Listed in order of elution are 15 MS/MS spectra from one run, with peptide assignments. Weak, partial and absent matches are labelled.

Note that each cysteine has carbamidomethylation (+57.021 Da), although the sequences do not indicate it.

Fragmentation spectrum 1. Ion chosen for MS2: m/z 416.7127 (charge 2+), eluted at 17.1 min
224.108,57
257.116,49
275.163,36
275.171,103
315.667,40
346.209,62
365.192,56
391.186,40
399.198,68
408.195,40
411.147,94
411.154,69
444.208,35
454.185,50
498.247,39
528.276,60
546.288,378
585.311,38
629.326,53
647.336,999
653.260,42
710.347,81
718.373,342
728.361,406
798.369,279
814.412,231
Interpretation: NATEAAAGK
Probability: 95%
Matched peaks: y3 at 275.171; y4 at 346.209; prec-NH3++ at 408.195; y6-H2O at 528.276; y6 at 546.288; y7-H2O at 629.326; y7 at 647.336; y8 at 718.373

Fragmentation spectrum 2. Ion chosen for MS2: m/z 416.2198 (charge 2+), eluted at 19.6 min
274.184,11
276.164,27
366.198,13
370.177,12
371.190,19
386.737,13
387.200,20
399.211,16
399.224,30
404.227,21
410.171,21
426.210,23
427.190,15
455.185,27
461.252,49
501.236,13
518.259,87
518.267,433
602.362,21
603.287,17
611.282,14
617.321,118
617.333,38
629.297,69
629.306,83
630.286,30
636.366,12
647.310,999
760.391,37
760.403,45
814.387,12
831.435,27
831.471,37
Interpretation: ALEGGQTR
Probability: 99%
Matched peaks: y2 at 276.164; b4 at 371.190; y3-NH3 at 387.200; y3 at 404.227; y4 at 461.252; y5-NH3 at 501.236; y5 at 518.267; y6-H2O at 629.297; y6-NH3 at 630.286; y6 at 647.310; y7 at 760.391; prec at 831.435

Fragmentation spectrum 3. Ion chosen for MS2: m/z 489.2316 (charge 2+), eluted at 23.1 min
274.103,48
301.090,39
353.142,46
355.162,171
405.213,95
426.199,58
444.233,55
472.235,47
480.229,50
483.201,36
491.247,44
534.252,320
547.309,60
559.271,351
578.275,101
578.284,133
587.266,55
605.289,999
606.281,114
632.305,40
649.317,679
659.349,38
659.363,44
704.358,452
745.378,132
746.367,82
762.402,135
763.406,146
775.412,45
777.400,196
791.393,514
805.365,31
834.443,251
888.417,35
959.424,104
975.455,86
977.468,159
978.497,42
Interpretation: DASVAETER
Probability: 95%
Matched peaks: b3 at 274.103; b4-H2O at 355.162; y3 at 405.213; b5-H2O at 426.199; prec-H2O++ at 480.229; y4 at 534.252; y5 at 605.289; y6 at 704.358; y7 at 791.393

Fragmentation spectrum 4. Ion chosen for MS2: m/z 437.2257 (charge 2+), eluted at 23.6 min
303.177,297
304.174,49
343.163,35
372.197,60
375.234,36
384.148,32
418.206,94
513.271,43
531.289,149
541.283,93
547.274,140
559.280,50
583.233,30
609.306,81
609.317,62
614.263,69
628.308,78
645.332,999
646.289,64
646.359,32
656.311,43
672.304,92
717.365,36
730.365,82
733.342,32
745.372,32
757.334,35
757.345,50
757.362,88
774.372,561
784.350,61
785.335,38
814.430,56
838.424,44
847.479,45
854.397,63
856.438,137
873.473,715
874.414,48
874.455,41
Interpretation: VENIDQR
Probability: 90%
Matched peaks: y2 at 303.177; b3 at 343.163; y3 at 418.206; y4-H2O at 513.271; y4 at 531.289; y5-NH3 at 628.308; y5 at 645.332; y6-NH3 at 757.345; y6 at 774.372

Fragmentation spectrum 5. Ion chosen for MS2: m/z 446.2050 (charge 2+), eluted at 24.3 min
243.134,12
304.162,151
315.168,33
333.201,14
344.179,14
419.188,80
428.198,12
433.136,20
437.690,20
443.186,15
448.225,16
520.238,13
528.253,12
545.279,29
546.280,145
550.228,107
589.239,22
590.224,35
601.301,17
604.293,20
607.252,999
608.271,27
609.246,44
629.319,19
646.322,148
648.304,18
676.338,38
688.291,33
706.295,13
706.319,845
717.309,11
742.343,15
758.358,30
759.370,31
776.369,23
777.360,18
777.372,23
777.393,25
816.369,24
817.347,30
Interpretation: GQVGMDER
Probability: 95%
Matched peaks: y2 at 304.162; y3 at 419.188; GMDE internal at 433.136; prec-NH3++ at 437.690; y4 at 550.228; y5-H2O at 589.239; y5-NH3 at 590.224; y5 at 607.252; y6 at 706.319; y7-H2O at 816.369; y7-NH3 at 817.347

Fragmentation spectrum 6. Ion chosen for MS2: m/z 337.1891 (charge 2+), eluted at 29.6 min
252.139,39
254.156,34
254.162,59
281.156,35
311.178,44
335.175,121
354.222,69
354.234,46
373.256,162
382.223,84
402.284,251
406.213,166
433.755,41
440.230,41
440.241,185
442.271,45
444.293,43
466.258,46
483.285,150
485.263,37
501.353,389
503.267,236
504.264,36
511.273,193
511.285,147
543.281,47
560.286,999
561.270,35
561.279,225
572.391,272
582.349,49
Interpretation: IGPAMGK
Probability: 80%
Matched peaks: y5++ at 252.139; y3 at 335.175; y4 at 406.213; y5 at 503.267; y6 at 560.286

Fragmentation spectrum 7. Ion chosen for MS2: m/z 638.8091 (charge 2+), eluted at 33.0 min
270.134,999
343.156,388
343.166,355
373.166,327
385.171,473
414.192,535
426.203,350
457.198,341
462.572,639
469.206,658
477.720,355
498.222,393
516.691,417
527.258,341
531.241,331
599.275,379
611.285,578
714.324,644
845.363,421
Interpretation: no peptide assigned

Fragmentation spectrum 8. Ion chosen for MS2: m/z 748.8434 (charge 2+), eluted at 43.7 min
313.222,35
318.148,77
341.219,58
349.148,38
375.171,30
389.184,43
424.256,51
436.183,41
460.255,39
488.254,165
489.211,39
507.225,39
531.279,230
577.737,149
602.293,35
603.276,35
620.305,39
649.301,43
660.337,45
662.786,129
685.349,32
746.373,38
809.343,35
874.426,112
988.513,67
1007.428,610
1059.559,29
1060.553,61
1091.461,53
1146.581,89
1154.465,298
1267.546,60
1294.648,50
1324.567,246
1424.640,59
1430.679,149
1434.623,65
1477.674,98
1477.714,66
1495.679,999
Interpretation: no reliable match
Seems to contain ions of: AVGIM(ox)PTCAGCDVK/2 at m/z 747.84, with b4 at 341.219; b5 at 488.254; y6 at 649.301; y9 at 1007.428; y10 at 1154.465; y11 at 1267.546; y12 at 1324.567

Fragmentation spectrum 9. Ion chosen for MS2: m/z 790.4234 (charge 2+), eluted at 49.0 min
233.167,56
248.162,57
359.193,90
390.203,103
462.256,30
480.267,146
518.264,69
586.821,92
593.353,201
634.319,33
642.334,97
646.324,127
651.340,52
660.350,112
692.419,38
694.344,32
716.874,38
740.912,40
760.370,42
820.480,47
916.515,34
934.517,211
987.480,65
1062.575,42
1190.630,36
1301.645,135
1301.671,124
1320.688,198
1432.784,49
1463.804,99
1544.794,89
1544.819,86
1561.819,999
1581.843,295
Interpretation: not identified

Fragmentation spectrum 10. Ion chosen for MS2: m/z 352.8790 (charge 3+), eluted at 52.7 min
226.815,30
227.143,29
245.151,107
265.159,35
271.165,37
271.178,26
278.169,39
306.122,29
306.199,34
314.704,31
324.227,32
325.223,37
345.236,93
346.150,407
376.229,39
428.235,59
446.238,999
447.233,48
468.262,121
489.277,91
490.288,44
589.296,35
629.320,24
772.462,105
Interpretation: no peptide assigned

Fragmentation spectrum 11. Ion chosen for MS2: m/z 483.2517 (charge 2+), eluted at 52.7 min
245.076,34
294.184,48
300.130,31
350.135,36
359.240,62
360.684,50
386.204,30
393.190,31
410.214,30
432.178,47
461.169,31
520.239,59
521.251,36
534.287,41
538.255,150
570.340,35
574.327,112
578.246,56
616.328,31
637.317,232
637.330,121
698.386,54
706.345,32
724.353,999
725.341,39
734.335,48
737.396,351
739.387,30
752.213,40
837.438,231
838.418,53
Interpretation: GAISVEDFK
Probability: 98%
From protein: Phage protein (A0A6M4B7I5)
Matched peaks: ED internal at 245.076; y2 at 294.184; y7-H2O++ at 410.214; y4-H2O at 520.239; y4 at 538.255; y5 at 637.317; y6-H2O at 706.345; y6 at 724.353; y7 at 837.438

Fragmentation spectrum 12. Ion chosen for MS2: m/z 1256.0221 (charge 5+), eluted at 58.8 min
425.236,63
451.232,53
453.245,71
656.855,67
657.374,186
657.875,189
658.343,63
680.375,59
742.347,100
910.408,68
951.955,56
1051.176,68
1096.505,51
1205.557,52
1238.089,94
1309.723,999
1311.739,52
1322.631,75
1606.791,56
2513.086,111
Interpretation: no peptide assigned

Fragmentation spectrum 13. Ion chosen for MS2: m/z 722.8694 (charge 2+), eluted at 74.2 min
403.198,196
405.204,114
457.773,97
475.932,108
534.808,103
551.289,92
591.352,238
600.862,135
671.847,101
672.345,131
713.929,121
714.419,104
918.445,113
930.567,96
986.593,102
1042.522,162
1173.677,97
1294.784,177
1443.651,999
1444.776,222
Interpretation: unassigned

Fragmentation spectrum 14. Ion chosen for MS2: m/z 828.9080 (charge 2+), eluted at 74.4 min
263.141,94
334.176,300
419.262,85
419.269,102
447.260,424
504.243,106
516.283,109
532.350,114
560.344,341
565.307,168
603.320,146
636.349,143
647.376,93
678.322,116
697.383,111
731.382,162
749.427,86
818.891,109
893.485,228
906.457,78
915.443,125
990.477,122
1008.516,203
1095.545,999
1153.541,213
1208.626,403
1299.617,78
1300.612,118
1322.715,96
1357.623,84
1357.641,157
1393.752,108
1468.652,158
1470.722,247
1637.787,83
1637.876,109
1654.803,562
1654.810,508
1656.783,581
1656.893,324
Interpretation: unidentified

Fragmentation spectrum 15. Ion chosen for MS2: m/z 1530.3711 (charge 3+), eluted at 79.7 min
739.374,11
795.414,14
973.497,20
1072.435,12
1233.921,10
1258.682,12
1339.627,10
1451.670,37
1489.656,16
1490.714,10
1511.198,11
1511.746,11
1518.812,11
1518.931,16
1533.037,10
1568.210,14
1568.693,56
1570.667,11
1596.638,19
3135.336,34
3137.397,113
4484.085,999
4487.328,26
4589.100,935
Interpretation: none found

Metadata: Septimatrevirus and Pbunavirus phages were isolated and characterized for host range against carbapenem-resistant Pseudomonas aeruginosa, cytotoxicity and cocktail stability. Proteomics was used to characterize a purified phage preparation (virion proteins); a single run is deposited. Digested with trypsin. Source instrument: timsTOF HT.